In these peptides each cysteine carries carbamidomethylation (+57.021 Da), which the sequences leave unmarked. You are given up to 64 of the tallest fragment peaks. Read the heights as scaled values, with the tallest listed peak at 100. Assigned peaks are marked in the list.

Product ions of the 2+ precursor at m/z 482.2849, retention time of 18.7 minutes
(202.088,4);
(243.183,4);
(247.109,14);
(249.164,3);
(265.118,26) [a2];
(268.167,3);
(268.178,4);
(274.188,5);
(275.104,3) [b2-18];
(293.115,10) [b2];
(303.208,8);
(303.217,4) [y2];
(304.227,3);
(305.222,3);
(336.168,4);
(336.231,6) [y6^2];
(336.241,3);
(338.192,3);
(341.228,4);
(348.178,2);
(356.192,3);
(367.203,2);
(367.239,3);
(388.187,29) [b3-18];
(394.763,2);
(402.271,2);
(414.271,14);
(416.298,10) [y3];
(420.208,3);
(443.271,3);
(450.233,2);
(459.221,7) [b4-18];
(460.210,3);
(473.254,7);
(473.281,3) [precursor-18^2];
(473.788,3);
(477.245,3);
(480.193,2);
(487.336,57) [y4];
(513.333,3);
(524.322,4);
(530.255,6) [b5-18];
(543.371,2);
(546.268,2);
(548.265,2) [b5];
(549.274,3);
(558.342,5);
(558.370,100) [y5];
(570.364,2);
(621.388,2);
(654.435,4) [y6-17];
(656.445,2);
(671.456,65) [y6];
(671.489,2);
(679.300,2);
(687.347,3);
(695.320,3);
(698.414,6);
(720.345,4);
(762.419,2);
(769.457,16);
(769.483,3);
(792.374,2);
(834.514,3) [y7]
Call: EYLAAIKR
Chance of being right: 0.99
Could also be: n/a
Modified residues: none
Matched intensity: 64%
Bonds covered: 6 of 7
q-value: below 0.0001
Taxon: Brucella abortus

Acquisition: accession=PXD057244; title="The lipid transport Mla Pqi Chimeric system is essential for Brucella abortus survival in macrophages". Species: Brucella abortus. Sample details: material: cell lysate; extract: Strep-tag affinity pull-down of MpcA (MagStrep XT beads). The digestion used trypsin. Instrument of acquisition: timsTOF Pro.